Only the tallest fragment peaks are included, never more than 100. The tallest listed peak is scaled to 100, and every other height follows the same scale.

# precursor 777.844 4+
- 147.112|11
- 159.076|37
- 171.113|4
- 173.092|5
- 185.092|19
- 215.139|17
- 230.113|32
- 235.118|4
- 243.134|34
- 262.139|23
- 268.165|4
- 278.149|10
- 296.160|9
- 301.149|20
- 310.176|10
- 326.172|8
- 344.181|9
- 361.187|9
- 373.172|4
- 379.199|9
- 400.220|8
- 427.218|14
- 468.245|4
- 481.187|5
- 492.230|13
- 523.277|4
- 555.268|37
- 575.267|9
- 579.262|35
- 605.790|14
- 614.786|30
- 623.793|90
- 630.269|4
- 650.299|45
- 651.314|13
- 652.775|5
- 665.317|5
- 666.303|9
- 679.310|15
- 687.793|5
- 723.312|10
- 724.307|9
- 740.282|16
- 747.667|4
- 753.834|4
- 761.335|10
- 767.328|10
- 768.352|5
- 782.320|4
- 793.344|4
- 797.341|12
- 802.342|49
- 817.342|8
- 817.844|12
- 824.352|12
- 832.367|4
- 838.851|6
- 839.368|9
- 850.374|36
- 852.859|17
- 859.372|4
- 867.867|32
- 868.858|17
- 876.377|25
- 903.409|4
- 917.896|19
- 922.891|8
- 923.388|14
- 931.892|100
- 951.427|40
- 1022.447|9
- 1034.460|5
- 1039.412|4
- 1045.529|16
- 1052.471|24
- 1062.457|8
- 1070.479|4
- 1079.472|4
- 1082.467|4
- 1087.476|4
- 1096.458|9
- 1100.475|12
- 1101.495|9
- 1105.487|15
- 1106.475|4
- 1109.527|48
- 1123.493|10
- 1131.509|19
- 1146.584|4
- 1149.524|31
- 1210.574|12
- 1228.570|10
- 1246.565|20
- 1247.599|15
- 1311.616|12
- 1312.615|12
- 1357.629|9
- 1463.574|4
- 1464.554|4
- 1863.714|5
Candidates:
1) SAAAVDDHGPTTPHMDMQPPTTAEASTEDK, probability 0.99
Modifications: none
Calculated mass: 3107.3448 Da
Share of listed intensity explained: 62%
Protein match: Restriction endonuclease type I HsdR N-terminal domain-containing protein (Bd2673, Q6MJU5)
Protein positions: 273-302
Observed mass: 3107.347 Da
Residues whose order the peaks leave open: S1-A2, P10-T11, P13-H14, M15-D16, A23-E24, T27-E28
Peak assignments: {"y1": 147.112, "b2": 159.076, "int AV": 171.113, "int TA": 173.092, "b3": 230.113, "int PH": 235.118, "y2": 262.139, "int PPT-H2O": 278.149, "int PPT": 296.160, "b4": 301.149, "y3-H2O": 373.172, "b5": 400.220, "int PPTTA": 468.245, "int PHMD": 481.187, "y4": 492.230, "y11^2+": 575.267, "y5": 579.262, "y12-H2O^2+": 614.786, "y12^2+": 623.793, "b7": 630.269, "y6": 650.299, "b14^2+": 679.310, "int PHMDMQ": 740.282, "y7-H2O": 761.335, "b8": 767.328, "b16-H2O^2+": 793.344, "b16^2+": 802.342, "b9": 824.352, "y8-H2O": 832.367, "y8": 850.374, "b17^2+": 867.867, "y16^2+": 876.377, "b18-H2O^2+": 922.891, "b18-NH3^2+": 923.388, "b18^2+": 931.892, "y9": 951.427, "b11": 1022.447, "y10-H2O": 1034.460, "y10": 1052.471, "b21^2+": 1079.472, "b12-H2O": 1105.487, "b12": 1123.493, "y11-H2O": 1131.509, "y11": 1149.524, "y12-H2O": 1228.570, "y12": 1246.565}

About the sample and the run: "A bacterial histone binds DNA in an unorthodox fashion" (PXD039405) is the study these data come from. Sample conditions: organism: Bdellovibrio bacteriovorus; material: cells; extract: whole cell extract; method: Q Exactive, HCD, 120 min gradient. Protein digestion was performed with trypsin. Spectra were acquired by HCD fragmentation.